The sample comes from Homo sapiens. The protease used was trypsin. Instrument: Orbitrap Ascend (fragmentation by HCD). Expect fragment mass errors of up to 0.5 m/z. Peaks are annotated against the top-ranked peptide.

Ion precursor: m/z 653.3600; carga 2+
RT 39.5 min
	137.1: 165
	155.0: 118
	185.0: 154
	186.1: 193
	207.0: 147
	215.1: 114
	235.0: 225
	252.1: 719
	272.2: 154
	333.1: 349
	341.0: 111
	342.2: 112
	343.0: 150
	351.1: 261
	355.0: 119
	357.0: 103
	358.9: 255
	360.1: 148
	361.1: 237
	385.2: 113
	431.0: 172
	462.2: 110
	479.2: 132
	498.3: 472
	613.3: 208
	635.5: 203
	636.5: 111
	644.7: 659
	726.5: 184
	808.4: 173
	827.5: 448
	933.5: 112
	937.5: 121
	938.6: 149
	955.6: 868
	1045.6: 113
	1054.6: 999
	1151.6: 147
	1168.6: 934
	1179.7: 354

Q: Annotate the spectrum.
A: y1 = 185.0; y2 = 272.2; y3 = 385.2; y4 = 498.3; y5 = 613.3; y6 = 726.5; y7 = 827.5; y8 = 955.6; y9 = 1054.6; y10 = 1168.6; b2 = 252.1; b3 = 351.1; b4 = 479.2; b7 = 808.4; y8-H2O = 937.5; y8-NH3 = 938.6; y10-NH3 = 1151.6; b2-NH3 = 235.0; b3-H2O = 333.1; b4-NH3 = 462.2; p-H2O++ = 644.7

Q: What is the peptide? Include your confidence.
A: HNVQTLDIISR[Label:13C(6)15N(4)]
ID confidence: 0.99
Could also be: none

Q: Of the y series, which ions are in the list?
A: y1, y2, y3, y4, y5, y6, y7, y8, y9 and y10.